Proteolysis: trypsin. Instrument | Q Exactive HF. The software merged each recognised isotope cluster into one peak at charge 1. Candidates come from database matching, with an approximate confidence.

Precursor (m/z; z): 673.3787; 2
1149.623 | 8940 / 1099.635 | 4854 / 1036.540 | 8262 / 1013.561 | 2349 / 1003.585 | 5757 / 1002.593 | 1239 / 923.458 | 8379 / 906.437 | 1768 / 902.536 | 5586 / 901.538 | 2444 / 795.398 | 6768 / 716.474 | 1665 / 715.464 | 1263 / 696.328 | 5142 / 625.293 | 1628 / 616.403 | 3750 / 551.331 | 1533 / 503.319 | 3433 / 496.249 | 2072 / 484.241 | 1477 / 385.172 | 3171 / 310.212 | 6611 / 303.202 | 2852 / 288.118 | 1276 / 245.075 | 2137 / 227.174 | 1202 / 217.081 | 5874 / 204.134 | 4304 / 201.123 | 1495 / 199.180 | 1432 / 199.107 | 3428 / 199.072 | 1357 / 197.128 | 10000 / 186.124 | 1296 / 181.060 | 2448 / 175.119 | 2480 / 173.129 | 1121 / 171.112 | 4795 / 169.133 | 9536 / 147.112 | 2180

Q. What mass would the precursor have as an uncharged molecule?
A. 1344.743 Da; that is (m/z − 1.00728) times 2.

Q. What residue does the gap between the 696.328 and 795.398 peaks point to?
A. A difference of 99.070 is observed; it matches valine (V), residue mass 99.068.

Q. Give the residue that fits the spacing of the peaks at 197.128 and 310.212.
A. A gap of 113.084 fits leucine or isoleucine (L/I), residue mass 113.084.

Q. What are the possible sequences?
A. PVLLQVAESAYR [confident, 99%]

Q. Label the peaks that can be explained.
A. {"169.133": "a2", "171.112": "int. VA", "175.119": "y1", "197.128": "b2", "199.072": "int. ES-H2O", "199.180": "int. LL-CO", "217.081": "int. ES", "227.174": "int. LL", "288.118": "int. AES", "310.212": "b3", "496.249": "y4", "625.293": "y5", "696.328": "y6", "795.398": "y7", "906.437": "y8-NH3", "923.458": "y8", "1036.540": "y9", "1149.623": "y10"}

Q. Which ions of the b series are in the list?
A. b2 and b3.

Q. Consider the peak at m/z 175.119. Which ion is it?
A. Ion: y1. m/z: 175.119. Corresponds to the last residue (R), charge 1+.

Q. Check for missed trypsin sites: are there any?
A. Missed sites: 0.